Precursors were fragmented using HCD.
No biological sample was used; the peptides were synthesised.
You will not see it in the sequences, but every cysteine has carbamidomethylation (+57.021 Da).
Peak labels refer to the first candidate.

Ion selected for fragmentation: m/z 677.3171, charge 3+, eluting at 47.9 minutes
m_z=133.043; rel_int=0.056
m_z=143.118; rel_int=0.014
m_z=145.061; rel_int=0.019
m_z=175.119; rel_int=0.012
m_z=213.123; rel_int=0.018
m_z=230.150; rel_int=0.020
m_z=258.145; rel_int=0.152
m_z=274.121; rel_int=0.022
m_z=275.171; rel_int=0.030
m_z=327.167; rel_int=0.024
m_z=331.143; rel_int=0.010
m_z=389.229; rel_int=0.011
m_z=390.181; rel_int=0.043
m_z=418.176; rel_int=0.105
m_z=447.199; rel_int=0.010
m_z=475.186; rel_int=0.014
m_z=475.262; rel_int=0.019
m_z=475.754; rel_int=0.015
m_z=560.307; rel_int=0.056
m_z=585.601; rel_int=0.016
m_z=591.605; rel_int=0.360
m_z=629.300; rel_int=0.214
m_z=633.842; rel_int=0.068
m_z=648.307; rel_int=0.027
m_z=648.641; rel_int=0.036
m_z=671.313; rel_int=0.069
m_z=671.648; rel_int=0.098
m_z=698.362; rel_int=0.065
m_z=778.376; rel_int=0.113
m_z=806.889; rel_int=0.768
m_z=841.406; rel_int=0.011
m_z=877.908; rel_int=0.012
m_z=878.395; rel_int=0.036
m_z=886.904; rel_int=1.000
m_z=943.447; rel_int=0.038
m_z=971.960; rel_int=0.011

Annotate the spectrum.
175.12: y1, 389.23: y5++, 560.31: y9++, 633.84: y10++, 698.36: y11++, 778.38: y12++, 806.89: y13++, 886.90: y14++, 591.61: y14+++, 943.45: y15++, 629.30: y15+++, 971.96: y16++, 648.31: y16+++, 145.06: b2, 258.15: b3, 418.18: b4, 878.40: y14-NH3++, 230.15: a3, 390.18: a4, 671.31: parent-H2O+++, 671.65: parent-NH3+++, 274.12: internal IC, 331.14: internal GIC, 133.04: Imm-C(cam), 648.64: y16+++ 13C

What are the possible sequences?
SGICGCEFGLGDRWFLR (confident, 99%)